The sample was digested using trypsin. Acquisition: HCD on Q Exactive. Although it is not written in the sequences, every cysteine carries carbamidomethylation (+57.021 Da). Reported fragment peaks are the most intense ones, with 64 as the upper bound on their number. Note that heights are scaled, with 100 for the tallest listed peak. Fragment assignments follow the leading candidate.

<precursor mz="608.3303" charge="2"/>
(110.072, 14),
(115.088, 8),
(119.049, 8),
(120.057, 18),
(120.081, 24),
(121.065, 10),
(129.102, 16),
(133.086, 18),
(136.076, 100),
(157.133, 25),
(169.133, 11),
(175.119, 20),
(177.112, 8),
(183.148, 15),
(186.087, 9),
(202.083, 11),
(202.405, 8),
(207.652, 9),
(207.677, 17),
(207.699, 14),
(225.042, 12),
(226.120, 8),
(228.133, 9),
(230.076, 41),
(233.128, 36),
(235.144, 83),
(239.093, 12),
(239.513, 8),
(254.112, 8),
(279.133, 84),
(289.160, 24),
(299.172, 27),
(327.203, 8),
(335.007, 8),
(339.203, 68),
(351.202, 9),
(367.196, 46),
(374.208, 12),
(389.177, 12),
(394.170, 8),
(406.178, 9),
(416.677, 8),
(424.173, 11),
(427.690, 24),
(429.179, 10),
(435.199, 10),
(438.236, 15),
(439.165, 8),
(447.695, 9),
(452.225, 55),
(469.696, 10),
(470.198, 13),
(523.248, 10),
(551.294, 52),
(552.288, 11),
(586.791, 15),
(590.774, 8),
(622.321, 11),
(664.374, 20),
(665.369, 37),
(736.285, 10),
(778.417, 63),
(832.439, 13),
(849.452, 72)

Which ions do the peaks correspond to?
{"immonium Y": 136.076, "y1": 175.119, "a3": 226.120, "b3": 254.112, "y3": 289.160, "int. IAN": 299.172, "int. NLV": 327.203, "a4": 339.203, "b4": 367.196, "y4-NH3": 435.199, "b5": 438.236, "y4": 452.225, "y5": 551.294, "b6": 552.288, "y6": 664.374, "b7": 665.369, "y7": 778.417, "y8-NH3": 832.439, "y8": 849.452}

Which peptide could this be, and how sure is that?
1. (pyro)-QAAIANLVYGGR | near certain

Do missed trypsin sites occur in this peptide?
Zero missed sites.

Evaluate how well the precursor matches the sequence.
Compared with the calculated m/z (608.3277), the error amounts to +4.3 ppm.

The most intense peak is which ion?
m/z 136.076 is immonium Y: the immonium ion of tyrosine.